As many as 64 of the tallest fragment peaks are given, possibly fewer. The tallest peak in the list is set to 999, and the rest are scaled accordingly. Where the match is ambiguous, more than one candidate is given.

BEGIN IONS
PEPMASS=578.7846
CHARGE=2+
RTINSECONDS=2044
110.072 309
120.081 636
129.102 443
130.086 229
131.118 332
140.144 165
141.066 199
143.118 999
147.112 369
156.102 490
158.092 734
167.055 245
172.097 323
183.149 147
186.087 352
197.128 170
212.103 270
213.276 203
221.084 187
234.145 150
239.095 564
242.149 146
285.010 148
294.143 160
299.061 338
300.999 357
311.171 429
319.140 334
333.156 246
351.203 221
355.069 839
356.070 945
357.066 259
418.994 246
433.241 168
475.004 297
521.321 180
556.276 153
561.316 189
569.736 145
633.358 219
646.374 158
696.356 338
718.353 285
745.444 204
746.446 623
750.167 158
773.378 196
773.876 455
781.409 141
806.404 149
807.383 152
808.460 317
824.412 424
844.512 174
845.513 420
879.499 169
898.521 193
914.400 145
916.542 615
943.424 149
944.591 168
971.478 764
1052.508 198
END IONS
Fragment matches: 147.11 y1 +K; 696.36 y5; 824.41 y6 +Q; 971.48 y7 +F; 186.09 b2 +NA; 333.16 b3 +F; 129.10 y1-18; 130.09 y1-17; 806.40 y6-18; 807.38 y6-17; 158.09 a2; 120.08 immonium F
Call: NAFQEK(+72.02)YGK
Probability: 85%
Modifications: lactylation on K6 | Formula: C52H77N13O17 | Theoretical neutral mass: 1155.5560 Da | Error: -1.2 ppm | Intensity explained: 24% | Bond coverage: 4 of 8 | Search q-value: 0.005 | Neutral mass: 1155.555 Da

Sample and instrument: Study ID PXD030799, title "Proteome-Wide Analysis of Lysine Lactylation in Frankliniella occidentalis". Sample organism: Frankliniella sp. BIOUG14947-G11. Recorded for this sample: material: whole insect; extract: anti-lactyllysine immunoaffinity enrichment. Protein cleavage by trypsin. Peptides were fragmented with HCD and the spectra were recorded on Q Exactive HF.